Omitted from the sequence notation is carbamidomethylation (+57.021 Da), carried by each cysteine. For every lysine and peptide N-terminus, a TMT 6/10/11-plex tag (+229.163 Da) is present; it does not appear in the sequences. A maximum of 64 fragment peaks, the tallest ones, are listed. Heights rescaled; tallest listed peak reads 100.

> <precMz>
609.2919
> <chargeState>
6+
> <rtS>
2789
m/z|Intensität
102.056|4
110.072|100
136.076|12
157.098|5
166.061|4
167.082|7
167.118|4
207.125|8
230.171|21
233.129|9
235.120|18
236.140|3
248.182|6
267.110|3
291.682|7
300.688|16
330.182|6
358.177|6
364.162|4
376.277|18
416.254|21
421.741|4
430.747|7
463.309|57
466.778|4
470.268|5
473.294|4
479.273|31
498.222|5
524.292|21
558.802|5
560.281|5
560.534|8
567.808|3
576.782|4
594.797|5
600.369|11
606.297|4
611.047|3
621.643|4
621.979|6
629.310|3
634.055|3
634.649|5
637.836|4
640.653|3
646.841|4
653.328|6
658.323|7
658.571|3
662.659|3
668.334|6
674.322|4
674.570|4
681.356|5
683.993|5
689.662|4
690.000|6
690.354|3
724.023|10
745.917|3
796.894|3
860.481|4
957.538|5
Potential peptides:
- EKDTDSTGS(ph)PDRDGM(ox)PSPHEPPYHSK 35%
- EKDTDSTGSPDRDGM(ox)PS(ph)PHEPPYHSK 30%
- EKDTDS(ph)TGSPDRDGM(ox)PSPHEPPYHSK 15%
- EKDTDST(ph)GSPDRDGM(ox)PSPHEPPYHSK 5%
Same sequence; the site is what is uncertain.
Protein's organism: Mus musculus | Precursor neutral mass: 3649.708 Da
Identified fragments (first sequence):
102.056,immonium E
110.072,immonium H
136.076,immonium Y
207.125,internal PH-CO
230.171,intact tag
235.120,internal PH
267.110,internal HE
291.682,y3-H2O(2+)
300.688,y3(2+)
358.177,internal PPY
364.162,internal PHE
376.277,y1
416.254,b3(2+)
421.741,y5-H2O(2+)
430.747,y5(2+)
463.309,y2
466.778,b4(2+)
470.268,y6-H2O(2+)
473.294,internal KD
479.273,y6(2+)
524.292,b5(2+)
558.802,b6-H2O(2+)
567.808,b6(2+)
600.369,y3
637.836,b8-H2O(2+)
646.841,b8(2+)
681.356,b9-H3PO4(2+)
860.481,y5
957.538,y6

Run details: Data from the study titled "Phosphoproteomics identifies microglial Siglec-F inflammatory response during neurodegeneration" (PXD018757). Sample species: Mus musculus. Digestion: trypsin. Fragment ions were generated by HCD.